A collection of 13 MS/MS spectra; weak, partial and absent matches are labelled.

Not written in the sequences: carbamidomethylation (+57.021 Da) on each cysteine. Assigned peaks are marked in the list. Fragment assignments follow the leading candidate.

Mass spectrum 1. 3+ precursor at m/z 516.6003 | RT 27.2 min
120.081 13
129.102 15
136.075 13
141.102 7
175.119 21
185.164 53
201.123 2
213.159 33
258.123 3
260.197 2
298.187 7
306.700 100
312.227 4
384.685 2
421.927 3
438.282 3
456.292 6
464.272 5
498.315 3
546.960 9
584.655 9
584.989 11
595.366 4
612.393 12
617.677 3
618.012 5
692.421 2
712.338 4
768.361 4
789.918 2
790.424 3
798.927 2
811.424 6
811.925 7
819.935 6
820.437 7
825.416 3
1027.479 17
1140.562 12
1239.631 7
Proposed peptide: none found

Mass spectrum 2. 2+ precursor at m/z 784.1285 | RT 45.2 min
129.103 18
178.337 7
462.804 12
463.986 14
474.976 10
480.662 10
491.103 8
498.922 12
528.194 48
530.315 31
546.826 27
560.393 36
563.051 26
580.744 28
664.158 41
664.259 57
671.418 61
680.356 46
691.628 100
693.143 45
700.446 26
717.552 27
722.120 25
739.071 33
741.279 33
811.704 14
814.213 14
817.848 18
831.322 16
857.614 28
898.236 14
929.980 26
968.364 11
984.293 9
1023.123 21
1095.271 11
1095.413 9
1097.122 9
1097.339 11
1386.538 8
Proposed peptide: no reliable match

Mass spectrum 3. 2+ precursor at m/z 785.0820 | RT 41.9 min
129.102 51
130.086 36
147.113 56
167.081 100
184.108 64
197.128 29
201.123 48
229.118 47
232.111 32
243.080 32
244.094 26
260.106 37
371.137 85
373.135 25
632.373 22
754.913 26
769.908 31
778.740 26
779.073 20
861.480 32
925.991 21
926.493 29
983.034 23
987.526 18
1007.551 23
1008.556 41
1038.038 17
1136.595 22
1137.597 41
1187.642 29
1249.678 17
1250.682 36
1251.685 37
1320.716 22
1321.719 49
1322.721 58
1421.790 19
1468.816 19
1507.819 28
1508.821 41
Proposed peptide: no peptide assigned

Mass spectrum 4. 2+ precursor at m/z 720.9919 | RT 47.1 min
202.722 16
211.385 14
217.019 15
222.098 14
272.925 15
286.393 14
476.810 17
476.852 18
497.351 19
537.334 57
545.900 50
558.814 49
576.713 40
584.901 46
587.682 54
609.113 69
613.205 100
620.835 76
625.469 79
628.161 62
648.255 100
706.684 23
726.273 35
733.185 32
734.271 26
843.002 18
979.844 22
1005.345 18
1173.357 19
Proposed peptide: unidentified

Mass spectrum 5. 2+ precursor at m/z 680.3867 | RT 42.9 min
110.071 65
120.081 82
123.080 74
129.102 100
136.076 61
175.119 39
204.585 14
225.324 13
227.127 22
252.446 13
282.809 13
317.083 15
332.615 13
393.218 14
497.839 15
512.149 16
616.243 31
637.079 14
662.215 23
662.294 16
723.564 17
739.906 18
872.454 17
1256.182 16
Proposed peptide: none found

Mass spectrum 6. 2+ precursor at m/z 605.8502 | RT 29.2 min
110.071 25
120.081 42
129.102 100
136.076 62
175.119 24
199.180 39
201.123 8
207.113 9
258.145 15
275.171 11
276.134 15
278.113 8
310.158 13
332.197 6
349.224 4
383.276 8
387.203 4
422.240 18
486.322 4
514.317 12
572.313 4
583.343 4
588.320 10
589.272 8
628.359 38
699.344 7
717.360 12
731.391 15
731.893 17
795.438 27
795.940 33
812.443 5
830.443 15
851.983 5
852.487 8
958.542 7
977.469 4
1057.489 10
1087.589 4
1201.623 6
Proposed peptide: unassigned

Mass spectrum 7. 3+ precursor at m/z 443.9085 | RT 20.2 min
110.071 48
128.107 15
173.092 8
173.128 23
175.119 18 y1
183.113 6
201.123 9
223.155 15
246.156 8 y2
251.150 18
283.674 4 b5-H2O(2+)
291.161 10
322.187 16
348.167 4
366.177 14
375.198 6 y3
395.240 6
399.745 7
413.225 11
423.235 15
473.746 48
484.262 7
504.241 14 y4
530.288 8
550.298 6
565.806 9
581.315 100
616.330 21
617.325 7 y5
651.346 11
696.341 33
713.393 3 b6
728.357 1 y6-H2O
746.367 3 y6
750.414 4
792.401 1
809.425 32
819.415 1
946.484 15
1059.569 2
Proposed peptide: GRLKEELEEAR
Confidence: 0.90
Molecular formula: C55H96N18O20
Mass error: -0.9 ppm
Bonds covered: 6 of 10
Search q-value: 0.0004
From protein: Eukaryotic translation initiation factor 4 gamma 1 (EIF4G1, Q04637)
Protein's organism: Homo sapiens
Residues whose order the peaks leave open: G1-E5

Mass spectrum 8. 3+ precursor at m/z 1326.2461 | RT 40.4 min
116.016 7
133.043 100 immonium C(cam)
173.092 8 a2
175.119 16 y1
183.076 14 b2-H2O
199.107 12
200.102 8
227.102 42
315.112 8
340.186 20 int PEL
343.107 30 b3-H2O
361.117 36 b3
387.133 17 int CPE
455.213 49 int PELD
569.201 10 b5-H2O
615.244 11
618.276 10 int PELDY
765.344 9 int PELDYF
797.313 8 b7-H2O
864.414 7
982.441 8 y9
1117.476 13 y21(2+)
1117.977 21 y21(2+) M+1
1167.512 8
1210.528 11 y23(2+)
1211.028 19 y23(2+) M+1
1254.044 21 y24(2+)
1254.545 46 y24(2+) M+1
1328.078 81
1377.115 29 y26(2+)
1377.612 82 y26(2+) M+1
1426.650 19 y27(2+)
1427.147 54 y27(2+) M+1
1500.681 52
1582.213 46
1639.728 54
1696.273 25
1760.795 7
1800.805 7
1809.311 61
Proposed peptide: EACPELDYFVVFSSVSCGRGNAGQSNYGFANSAMER
Confidence: 0.60

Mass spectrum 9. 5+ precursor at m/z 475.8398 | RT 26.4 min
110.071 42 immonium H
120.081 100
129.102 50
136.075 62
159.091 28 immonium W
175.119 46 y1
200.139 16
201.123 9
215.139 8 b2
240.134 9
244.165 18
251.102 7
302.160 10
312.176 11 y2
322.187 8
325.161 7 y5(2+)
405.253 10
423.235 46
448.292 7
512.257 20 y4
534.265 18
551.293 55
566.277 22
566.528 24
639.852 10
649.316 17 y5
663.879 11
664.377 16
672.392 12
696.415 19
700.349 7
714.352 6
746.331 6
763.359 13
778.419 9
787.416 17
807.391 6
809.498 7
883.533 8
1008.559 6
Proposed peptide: LTRDQWEDRIQVWHAEHR
Confidence: 0.90
Molecular formula: C104H155N35O30
Mass error: -2.2 ppm
Bonds covered: 5 of 17
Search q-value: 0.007
From protein: Ezrin (EZR, P15311)
Protein's organism: Homo sapiens
Residues whose order the peaks leave open: L1-T2, R3-W13, A15-E16

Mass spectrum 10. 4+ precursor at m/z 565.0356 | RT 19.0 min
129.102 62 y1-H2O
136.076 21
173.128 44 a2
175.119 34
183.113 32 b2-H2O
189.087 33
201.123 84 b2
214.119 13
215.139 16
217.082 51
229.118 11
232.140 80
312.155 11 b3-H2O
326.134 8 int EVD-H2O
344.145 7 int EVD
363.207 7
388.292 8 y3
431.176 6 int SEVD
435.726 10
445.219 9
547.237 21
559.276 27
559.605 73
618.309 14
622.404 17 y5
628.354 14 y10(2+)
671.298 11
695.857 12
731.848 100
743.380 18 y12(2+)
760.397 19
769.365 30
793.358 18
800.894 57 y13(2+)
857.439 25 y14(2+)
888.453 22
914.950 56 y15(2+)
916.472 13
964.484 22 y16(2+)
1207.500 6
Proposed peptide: LSEVDIDDDERPHNPHKIK
Confidence: 0.99
Molecular formula: C96H153N29O34
Mass error: -0.1 ppm
Bonds covered: 9 of 18
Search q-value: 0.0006
From protein: Spliceosome-associated protein CWC27 homolog (CWC27, Q6UX04)
Protein's organism: Homo sapiens
Residues whose order the peaks leave open: L1-S2, E10-N14, P15-H16, K17-K19

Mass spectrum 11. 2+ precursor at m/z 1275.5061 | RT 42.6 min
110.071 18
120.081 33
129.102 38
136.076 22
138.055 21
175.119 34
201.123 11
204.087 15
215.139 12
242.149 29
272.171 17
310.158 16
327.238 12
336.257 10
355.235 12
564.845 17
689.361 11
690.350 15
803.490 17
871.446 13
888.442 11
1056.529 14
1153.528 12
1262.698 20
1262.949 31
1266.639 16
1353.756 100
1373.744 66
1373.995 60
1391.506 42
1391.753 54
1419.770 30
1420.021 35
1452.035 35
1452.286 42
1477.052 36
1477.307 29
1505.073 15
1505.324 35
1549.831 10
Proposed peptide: no reliable match

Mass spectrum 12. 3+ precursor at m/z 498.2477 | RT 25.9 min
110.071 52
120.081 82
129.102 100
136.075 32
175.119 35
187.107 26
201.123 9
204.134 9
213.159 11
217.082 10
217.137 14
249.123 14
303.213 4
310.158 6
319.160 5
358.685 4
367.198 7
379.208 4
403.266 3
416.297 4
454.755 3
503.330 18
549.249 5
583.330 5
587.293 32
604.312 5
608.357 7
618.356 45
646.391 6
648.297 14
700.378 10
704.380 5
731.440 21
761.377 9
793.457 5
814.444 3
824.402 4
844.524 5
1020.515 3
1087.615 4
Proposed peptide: no confident match

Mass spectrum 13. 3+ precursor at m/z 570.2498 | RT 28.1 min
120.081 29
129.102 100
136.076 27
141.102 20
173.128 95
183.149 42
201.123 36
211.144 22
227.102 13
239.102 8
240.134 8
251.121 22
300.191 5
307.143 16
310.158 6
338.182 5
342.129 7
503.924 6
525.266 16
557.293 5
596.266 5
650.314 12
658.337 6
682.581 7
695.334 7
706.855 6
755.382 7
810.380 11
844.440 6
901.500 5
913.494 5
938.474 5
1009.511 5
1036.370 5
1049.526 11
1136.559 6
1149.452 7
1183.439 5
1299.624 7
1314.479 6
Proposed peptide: no reliable match

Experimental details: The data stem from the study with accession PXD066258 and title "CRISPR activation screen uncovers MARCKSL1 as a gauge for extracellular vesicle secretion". Sample origin: Homo sapiens. TurboID streptavidin pull-down gel bands; reduction, alkylation, in-gel trypsin digestion. The enzyme used for digestion was trypsin. The experiment used HCD for fragmentation.